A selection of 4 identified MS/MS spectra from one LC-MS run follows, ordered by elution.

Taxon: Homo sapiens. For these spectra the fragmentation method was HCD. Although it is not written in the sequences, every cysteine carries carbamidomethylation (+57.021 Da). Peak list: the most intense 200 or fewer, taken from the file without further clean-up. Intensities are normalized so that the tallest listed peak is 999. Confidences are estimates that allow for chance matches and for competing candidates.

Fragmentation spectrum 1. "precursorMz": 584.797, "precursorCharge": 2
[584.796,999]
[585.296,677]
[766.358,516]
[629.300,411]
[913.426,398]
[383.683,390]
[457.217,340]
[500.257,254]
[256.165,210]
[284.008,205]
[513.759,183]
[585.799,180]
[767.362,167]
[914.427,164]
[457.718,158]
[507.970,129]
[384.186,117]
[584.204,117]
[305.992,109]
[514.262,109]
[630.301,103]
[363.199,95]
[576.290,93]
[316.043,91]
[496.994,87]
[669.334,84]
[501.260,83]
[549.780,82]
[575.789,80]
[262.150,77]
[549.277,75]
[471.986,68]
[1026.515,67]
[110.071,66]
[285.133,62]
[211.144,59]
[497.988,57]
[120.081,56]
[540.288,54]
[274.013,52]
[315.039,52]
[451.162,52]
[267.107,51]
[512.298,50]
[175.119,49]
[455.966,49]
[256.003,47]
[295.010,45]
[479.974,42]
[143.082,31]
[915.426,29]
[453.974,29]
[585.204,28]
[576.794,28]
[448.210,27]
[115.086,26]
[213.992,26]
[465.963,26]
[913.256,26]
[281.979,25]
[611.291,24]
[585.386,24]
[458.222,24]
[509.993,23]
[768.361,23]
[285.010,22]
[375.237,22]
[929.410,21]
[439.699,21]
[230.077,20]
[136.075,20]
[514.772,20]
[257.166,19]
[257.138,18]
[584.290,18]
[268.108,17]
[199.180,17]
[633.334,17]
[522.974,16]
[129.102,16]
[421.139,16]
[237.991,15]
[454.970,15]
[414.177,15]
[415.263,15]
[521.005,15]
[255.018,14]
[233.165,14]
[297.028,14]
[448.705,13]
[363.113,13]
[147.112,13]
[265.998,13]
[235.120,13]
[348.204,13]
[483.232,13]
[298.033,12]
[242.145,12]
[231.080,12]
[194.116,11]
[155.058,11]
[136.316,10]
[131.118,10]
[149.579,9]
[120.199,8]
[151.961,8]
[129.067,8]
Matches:
* AAIFHEHTSR [99%]
Monoisotopic mass: 1167.5785 Da | Bond coverage: 9 of 9
Peak annotations:
| m/z | ion |
|---|---|
| 175.119 | y1 |
| 262.150 | y2 |
| 363.199 | y3 |
| 500.257 | y4 |
| 629.300 | y5 |
| 766.358 | y6 |
| 383.683 | y6²⁺ |
| 913.426 | y7 |
| 457.217 | y7²⁺ |
| 1026.515 | y8 |
| 513.759 | y8²⁺ |
| 549.277 | y9²⁺ |
| 143.082 | b2 |
| 256.165 | b3 |
| 540.288 | b5 |
| 669.334 | b6 |
| 483.232 | y4-NH3 |
| 611.291 | y5-H2O |
| 448.210 | y7-H2O²⁺ |
| 448.705 | y7-NH3²⁺ |
| 115.086 | a2 |
| 512.298 | a5 |
| 575.789 | precursor-H2O²⁺ |
| 584.796 | precursor²⁺ |
| 257.138 | int. FH-CO |
| 267.107 | int. HE |
| 285.133 | int. FH |
| 414.177 | int. FHE |
| 110.071 | Imm-H |
| 120.081 | Imm-F |
| 257.166 | b3 13C |
| 268.108 | int. HE 13C |
| 384.186 | y6²⁺ 13C |
| 457.718 | y7²⁺ 13C |
| 458.222 | y7²⁺ 13C2 |
| 501.260 | y4 13C |
| 514.262 | y8²⁺ 13C |
| 549.780 | y9²⁺ 13C |
| 576.290 | precursor-H2O²⁺ 13C |
| 576.794 | precursor-H2O²⁺ 13C2 |
| 585.296 | precursor²⁺ 13C |
| 585.799 | precursor²⁺ 13C2 |
| 630.301 | y5 13C |
| 767.362 | y6 13C |
| 768.361 | y6 13C2 |
| 914.427 | y7 13C |
| 915.426 | y7 13C2 |

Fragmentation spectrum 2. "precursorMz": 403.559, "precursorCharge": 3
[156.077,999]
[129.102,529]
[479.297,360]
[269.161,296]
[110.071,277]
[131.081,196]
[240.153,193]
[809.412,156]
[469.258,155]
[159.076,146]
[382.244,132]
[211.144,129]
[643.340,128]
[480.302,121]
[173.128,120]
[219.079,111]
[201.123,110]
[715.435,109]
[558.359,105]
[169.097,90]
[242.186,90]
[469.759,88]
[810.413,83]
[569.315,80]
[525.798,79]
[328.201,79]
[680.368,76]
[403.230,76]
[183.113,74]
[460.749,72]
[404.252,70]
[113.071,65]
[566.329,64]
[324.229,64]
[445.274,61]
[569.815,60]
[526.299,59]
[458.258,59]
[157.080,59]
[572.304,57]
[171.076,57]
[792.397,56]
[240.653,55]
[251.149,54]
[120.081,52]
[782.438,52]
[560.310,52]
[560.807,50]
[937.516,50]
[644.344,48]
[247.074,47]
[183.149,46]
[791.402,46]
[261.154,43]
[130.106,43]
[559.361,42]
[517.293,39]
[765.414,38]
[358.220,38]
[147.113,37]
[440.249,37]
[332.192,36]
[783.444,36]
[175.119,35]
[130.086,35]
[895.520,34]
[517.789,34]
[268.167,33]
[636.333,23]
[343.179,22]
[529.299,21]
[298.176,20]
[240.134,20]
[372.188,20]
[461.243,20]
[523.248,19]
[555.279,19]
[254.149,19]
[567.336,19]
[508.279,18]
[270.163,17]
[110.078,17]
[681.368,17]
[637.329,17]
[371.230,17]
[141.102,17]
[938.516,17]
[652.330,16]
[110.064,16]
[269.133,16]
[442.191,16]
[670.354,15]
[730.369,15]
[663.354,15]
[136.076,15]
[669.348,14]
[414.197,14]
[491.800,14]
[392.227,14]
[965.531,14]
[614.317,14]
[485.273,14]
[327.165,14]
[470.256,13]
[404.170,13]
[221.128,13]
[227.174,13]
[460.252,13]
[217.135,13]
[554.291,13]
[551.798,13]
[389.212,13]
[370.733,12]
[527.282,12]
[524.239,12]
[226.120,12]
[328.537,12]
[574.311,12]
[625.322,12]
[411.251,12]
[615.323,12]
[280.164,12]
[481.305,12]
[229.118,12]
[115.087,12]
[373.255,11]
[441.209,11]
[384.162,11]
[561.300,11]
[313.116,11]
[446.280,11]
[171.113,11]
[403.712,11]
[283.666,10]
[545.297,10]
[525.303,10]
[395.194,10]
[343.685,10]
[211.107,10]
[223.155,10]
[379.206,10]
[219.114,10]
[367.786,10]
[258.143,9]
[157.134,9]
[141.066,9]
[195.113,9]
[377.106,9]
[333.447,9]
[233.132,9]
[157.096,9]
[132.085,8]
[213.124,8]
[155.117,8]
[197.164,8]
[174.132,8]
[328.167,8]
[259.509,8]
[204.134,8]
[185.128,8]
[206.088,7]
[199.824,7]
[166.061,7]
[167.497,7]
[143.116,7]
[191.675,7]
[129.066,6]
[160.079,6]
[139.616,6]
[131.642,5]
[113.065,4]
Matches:
* ASLKENSPLLH [99%]
Monoisotopic mass: 1207.6561 Da | Bond coverage: 10 of 10
Peak annotations:
| m/z | ion |
|---|---|
| 156.077 | y1 |
| 269.161 | y2 |
| 382.244 | y3 |
| 479.297 | y4 |
| 240.153 | y4²⁺ |
| 566.329 | y5 |
| 283.666 | y5²⁺ |
| 680.368 | y6 |
| 809.412 | y7 |
| 937.516 | y8 |
| 469.258 | y8²⁺ |
| 525.798 | y9²⁺ |
| 569.315 | y10²⁺ |
| 159.076 | b2 |
| 529.299 | b5 |
| 643.340 | b6 |
| 730.369 | b7 |
| 251.149 | y2-H2O |
| 791.402 | y7-H2O |
| 460.252 | y8-H2O²⁺ |
| 460.749 | y8-NH3²⁺ |
| 560.310 | y10-H2O²⁺ |
| 141.066 | b2-H2O |
| 254.149 | b3-H2O |
| 131.081 | a2 |
| 173.128 | int. SL-CO |
| 183.113 | int. SL-H2O |
| 183.149 | int. PL-CO |
| 201.123 | int. SL |
| 211.144 | int. PL |
| 227.174 | int. LL |
| 240.134 | int. KE-H2O |
| 242.186 | int. LK |
| 258.143 | int. KE |
| 280.164 | int. SPL-H2O |
| 298.176 | int. SPL |
| 324.229 | int. PLL |
| 371.230 | int. LKE |
| 372.188 | int. KEN |
| 458.258 | int. SLKE |
| 485.273 | int. LKEN |
| 110.071 | Imm-H |
| 132.085 | a2 13C |
| 157.080 | y1 13C |
| 160.079 | b2 13C |
| 174.132 | int. SL-CO 13C |
| 240.653 | y4²⁺ 13C |
| 270.163 | y2 13C |
| 469.759 | y8²⁺ 13C |
| 470.256 | y8²⁺ 13C2 |
| 480.302 | y4 13C |
| 481.305 | y4 13C2 |
| 526.299 | y9²⁺ 13C |
| 560.807 | y10-H2O²⁺ 13C |
| 567.336 | y5 13C |
| 569.815 | y10²⁺ 13C |
| 644.344 | b6 13C |
| 681.368 | y6 13C |
| 810.413 | y7 13C |
| 938.516 | y8 13C |

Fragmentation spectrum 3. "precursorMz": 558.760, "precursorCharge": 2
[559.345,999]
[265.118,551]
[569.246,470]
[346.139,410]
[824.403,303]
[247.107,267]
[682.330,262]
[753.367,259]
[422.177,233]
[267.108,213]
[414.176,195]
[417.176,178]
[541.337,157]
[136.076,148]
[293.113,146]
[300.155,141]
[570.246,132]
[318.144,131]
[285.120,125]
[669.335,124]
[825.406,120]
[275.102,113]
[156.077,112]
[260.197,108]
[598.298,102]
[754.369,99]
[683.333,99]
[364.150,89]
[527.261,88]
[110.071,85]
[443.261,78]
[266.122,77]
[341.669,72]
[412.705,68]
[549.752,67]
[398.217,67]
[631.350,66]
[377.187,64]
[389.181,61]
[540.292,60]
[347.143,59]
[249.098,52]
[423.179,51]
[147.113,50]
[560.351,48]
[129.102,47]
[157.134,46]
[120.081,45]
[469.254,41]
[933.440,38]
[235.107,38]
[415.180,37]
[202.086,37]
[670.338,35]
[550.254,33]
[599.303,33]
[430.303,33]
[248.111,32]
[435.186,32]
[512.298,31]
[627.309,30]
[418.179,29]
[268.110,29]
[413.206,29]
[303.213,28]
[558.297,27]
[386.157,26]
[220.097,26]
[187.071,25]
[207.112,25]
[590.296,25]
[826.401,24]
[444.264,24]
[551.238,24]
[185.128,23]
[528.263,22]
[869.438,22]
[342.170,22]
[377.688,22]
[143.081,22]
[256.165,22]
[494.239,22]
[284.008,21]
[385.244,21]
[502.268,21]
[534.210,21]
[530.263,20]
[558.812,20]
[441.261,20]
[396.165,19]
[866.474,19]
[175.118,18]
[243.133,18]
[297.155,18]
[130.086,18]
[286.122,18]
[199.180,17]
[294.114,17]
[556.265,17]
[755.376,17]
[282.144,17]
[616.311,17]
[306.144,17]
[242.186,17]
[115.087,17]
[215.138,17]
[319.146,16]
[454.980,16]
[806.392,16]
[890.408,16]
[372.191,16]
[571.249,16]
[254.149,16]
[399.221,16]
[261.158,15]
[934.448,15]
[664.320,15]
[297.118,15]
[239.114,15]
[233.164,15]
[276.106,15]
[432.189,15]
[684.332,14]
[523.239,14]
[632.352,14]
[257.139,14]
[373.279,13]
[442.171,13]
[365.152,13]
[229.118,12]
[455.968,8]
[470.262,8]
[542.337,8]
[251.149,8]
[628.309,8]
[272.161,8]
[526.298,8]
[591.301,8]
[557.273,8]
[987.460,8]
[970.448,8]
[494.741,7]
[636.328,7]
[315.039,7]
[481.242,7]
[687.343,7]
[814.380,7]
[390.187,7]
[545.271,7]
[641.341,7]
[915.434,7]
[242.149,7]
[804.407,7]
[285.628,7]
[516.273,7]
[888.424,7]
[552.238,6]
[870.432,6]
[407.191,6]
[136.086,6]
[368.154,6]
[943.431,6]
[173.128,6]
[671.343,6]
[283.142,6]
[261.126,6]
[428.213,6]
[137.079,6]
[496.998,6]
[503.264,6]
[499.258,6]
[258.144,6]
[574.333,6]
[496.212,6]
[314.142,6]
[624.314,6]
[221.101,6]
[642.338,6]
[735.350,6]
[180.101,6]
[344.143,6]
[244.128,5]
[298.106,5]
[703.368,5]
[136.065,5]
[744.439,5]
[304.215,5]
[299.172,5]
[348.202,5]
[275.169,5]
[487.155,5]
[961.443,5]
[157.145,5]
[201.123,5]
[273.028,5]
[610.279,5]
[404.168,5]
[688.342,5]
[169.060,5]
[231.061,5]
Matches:
* EYAAIFHEH [99%]
Monoisotopic mass: 1115.5036 Da | Bond coverage: 8 of 8
Peak annotations:
| m/z | ion |
|---|---|
| 156.077 | y1 |
| 285.120 | y2 |
| 422.177 | y3 |
| 569.246 | y4 |
| 682.330 | y5 |
| 341.669 | y5²⁺ |
| 753.367 | y6 |
| 377.187 | y6²⁺ |
| 824.403 | y7 |
| 412.705 | y7²⁺ |
| 987.460 | y8 |
| 494.239 | y8²⁺ |
| 293.113 | b2 |
| 364.150 | b3 |
| 435.186 | b4 |
| 961.443 | b8 |
| 267.108 | y2-H2O |
| 404.168 | y3-H2O |
| 551.238 | y4-H2O |
| 664.320 | y5-H2O |
| 735.350 | y6-H2O |
| 806.392 | y7-H2O |
| 275.102 | b2-H2O |
| 346.139 | b3-H2O |
| 417.176 | b4-H2O |
| 530.263 | b5-H2O |
| 814.380 | b7-H2O |
| 943.431 | b8-H2O |
| 265.118 | a2 |
| 407.191 | a4 |
| 933.440 | a8 |
| 549.752 | precursor-H2O²⁺ |
| 115.087 | int. AA-CO |
| 143.081 | int. AA |
| 157.134 | int. AI-CO |
| 185.128 | int. AI |
| 207.112 | int. YA-CO |
| 233.164 | int. IF-CO |
| 235.107 | int. YA |
| 256.165 | int. AAI |
| 261.158 | int. IF |
| 306.144 | int. YAA |
| 396.165 | int. FHE-H2O |
| 398.217 | int. IFH |
| 414.176 | int. FHE |
| 469.254 | int. AIFH |
| 527.261 | int. IFHE |
| 110.071 | Imm-H |
| 120.081 | Imm-F |
| 136.076 | Imm-Y |
| 137.079 | Imm-Y 13C |
| 266.122 | a2 13C |
| 268.110 | y2-H2O 13C |
| 276.106 | b2-H2O 13C |
| 286.122 | y2 13C |
| 294.114 | b2 13C |
| 342.170 | y5²⁺ 13C |
| 347.143 | b3-H2O 13C |
| 365.152 | b3 13C |
| 377.688 | y6²⁺ 13C |
| 399.221 | int. IFH 13C |
| 413.206 | y7²⁺ 13C |
| 415.180 | int. FHE 13C |
| 418.179 | b4-H2O 13C |
| 423.179 | y3 13C |
| 470.262 | int. AIFH 13C |
| 494.741 | y8²⁺ 13C |
| 528.263 | int. IFHE 13C |
| 550.254 | precursor-H2O²⁺ 13C |
| 552.238 | y4-H2O 13C |
| 570.246 | y4 13C |
| 571.249 | y4 13C2 |
| 683.333 | y5 13C |
| 684.332 | y5 13C2 |
| 754.369 | y6 13C |
| 755.376 | y6 13C2 |
| 825.406 | y7 13C |
| 934.448 | a8 13C |

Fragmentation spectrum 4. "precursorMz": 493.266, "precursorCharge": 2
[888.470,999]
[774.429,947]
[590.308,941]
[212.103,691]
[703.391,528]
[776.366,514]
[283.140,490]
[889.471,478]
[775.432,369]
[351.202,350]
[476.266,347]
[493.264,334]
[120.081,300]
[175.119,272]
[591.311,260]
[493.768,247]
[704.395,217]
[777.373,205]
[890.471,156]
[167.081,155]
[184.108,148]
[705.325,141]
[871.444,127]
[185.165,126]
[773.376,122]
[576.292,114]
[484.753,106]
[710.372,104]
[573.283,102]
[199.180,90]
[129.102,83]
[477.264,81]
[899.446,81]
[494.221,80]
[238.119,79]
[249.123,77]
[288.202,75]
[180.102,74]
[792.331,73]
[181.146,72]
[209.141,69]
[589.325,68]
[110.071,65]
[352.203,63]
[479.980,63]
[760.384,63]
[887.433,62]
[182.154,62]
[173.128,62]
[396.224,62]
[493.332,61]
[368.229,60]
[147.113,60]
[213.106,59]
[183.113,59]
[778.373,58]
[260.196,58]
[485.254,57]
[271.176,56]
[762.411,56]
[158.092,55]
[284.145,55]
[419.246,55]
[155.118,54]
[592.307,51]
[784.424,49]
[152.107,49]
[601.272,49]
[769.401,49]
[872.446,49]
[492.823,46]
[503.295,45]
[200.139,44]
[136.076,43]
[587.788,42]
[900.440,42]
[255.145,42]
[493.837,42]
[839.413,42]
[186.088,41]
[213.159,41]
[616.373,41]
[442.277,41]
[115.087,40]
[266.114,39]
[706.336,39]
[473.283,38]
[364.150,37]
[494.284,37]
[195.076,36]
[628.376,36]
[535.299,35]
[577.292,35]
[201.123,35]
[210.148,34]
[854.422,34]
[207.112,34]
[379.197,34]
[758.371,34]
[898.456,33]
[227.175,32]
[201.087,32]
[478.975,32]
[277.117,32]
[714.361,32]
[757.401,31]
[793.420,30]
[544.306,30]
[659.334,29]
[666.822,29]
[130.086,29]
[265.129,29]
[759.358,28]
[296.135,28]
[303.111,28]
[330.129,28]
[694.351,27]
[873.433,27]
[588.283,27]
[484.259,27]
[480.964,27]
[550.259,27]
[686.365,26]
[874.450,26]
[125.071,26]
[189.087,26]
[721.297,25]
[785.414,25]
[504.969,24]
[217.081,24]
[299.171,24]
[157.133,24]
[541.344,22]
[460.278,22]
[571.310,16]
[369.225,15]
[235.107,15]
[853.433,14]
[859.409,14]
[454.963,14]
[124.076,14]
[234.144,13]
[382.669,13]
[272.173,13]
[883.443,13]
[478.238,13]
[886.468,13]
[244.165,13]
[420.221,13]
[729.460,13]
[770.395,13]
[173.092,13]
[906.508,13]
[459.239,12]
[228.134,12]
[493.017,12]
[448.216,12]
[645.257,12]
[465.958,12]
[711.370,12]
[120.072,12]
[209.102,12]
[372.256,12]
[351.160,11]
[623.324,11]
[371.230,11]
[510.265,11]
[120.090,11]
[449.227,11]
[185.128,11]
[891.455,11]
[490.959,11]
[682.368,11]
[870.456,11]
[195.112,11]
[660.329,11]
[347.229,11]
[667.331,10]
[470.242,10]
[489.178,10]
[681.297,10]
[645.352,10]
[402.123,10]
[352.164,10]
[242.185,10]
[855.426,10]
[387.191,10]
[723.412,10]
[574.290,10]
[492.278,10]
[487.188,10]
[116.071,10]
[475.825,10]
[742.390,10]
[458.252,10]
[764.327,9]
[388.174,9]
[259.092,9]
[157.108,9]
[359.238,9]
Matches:
* PNALNGMLR [99%]
Monoisotopic mass: 984.5175 Da | Bond coverage: 8 of 8
Peak annotations:
| m/z | ion |
|---|---|
| 175.119 | y1 |
| 288.202 | y2 |
| 419.246 | y3 |
| 476.266 | y4 |
| 590.308 | y5 |
| 703.391 | y6 |
| 774.429 | y7 |
| 888.470 | y8 |
| 212.103 | b2 |
| 283.140 | b3 |
| 396.224 | b4 |
| 510.265 | b5 |
| 157.108 | y1-H2O |
| 158.092 | y1-NH3 |
| 271.176 | y2-NH3 |
| 458.252 | y4-H2O |
| 459.239 | y4-NH3 |
| 573.283 | y5-NH3 |
| 686.365 | y6-NH3 |
| 757.401 | y7-NH3 |
| 871.444 | y8-NH3 |
| 195.076 | b2-NH3 |
| 265.129 | b3-H2O |
| 266.114 | b3-NH3 |
| 379.197 | b4-NH3 |
| 550.259 | b6-NH3 |
| 681.297 | b7-NH3 |
| 184.108 | a2 |
| 255.145 | a3 |
| 368.229 | a4 |
| 484.259 | precursor-H2O²⁺ |
| 484.753 | precursor-NH3²⁺ |
| 493.264 | precursor²⁺ |
| 157.133 | int. AL-CO |
| 185.128 | int. AL |
| 186.088 | int. NA |
| 200.139 | int. LN-CO |
| 228.134 | int. LN |
| 299.171 | int. NAL |
| 303.111 | int. NGM |
| 213.106 | b2 13C |
| 284.145 | b3 13C |
| 485.254 | precursor-NH3²⁺ 13C |
| 493.768 | precursor²⁺ 13C |
| 574.290 | y5-NH3 13C |
| 591.311 | y5 13C |
| 704.395 | y6 13C |
| 775.432 | y7 13C |
| 872.446 | y8-NH3 13C |
| 889.471 | y8 13C |
| 890.471 | y8 13C2 |